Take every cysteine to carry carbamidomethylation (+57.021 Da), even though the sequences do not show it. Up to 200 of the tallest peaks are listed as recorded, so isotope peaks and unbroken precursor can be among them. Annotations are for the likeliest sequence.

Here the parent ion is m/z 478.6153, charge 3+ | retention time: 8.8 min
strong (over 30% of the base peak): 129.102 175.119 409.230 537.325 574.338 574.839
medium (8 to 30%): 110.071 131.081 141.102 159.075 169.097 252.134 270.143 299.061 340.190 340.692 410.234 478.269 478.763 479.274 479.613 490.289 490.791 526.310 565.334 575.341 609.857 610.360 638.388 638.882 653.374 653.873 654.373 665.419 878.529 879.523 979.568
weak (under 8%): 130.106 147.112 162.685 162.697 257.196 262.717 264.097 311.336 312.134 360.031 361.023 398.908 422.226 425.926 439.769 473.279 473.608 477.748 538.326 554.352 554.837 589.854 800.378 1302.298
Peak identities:
- H immonium, 110.07
- int. SA-CO, 131.08
- int. AP-CO, 141.10
- int. SA, 159.08
- int. AP, 169.10
- y1, 175.12
- int. KK, 257.20
- b3-NH3, 270.14
- y3, 409.23
- y3 isotope, 410.23
- y8++, 439.77
- y9++, 490.29
- y9++ isotope, 490.79
- y4, 537.33
- y4 isotope, 538.33
- y11-H2O++, 565.33
- y11++, 574.34
- y11++ isotope, 574.84
- y11++ 2nd isotope, 575.34
- y12++, 609.86
- y12++ isotope, 610.36
- y13++, 653.37
- y13++ isotope, 653.87
- y13++ 2nd isotope, 654.37
- y5, 665.42
- y8, 878.53
Likeliest peptide: KSAPATGGVKKPHR
How sure: 0.99
Modified residues: none
Elemental formula: C62H108N22O17
Monoisotopic mass: 1432.8263 Da
Error: -1.5 ppm
Bond coverage: 9 of 13
Order not shown by the fragments: P4-A5, G7-V9, P12-H13

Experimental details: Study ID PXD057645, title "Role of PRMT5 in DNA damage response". Source organism: Homo sapiens. Sample details: treatment: untreated. The enzyme used for digestion was trypsin. The mass spectrometer used was Orbitrap Exploris 240, with HCD as the fragmentation method.